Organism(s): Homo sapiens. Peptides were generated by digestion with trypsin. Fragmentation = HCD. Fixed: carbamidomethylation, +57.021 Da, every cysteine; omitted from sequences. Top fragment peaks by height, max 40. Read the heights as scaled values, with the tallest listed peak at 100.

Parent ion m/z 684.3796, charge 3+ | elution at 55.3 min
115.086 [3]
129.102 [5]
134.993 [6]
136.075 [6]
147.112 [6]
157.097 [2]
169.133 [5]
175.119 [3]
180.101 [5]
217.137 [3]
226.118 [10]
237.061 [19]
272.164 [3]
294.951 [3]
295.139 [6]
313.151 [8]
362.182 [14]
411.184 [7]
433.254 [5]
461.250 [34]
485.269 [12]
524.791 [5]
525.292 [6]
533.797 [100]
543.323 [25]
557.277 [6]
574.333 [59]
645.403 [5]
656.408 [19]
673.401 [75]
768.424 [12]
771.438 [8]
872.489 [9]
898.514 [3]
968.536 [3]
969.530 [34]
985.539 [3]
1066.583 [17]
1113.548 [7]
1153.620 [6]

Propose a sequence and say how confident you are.
(pyro)-QLHVLVPQSPPTDLPGLTR
ID confidence: firm

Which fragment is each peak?
* 175.119 = y1
* 226.118 = internal-PQ
* 272.164 = y5^2
* 295.139 = internal-PQS-H2O
* 313.151 = internal-PQS
* 362.182 = b3
* 411.184 = internal-PPTD
* 433.254 = a4
* 461.250 = b4
* 485.269 = y9^2
* 524.791 = y10-H2O^2
* 525.292 = y10-H2O^2 isotope
* 533.797 = y10^2
* 543.323 = y5
* 574.333 = b5
* 645.403 = a6
* 656.408 = y6
* 673.401 = b6
* 771.438 = y7
* 872.489 = y8
* 898.514 = b8
* 969.530 = y9
* 985.539 = b9
* 1066.583 = y10
* 1153.620 = y11

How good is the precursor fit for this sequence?
By calculation the m/z is 684.3810, which means an error of -2.0 ppm.

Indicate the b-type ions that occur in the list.
b3, b4, b5, b6, b8 and b9.

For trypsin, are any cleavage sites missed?
It has none.